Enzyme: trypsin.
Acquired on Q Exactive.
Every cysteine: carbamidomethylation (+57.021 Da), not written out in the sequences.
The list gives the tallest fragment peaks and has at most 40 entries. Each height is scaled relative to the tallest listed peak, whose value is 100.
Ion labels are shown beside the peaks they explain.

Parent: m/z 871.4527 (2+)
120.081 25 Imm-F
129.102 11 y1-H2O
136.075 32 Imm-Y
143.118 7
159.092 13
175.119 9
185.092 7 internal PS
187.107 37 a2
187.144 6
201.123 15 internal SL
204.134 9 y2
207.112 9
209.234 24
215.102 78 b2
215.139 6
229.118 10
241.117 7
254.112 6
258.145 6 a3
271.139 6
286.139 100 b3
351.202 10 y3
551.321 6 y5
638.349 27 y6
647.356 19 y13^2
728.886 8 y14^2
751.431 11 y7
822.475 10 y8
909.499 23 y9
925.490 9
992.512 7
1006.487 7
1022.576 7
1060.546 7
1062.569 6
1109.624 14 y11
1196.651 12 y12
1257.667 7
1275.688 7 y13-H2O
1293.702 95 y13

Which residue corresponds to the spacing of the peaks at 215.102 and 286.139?
Here the gap is 71.037, a match for alanine (A) with its residue mass of 71.037.

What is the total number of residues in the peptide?
Number of residues: 17.

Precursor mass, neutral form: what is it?
The m/z less the proton mass (1.00728), all multiplied by 2, is 1740.891 Da.

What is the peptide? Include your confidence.
DVAYPSSLSAISSLFGK
Chance of being right: 99%
Other possibilities: none in contention

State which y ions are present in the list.
y2, y3, y5, y6, y7, y8, y9, y11, y12, y13 and y14.

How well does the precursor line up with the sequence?
The theoretical m/z is 871.4540, which gives an error of -1.5 ppm.

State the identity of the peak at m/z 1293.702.
At m/z 1293.702 the ion is y13, which denotes the last 13 residues (PSSLSAISSLFGK), charge 1+.

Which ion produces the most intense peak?
At m/z 286.139: b3, corresponding to the first 3 residues (DVA), charge 1+.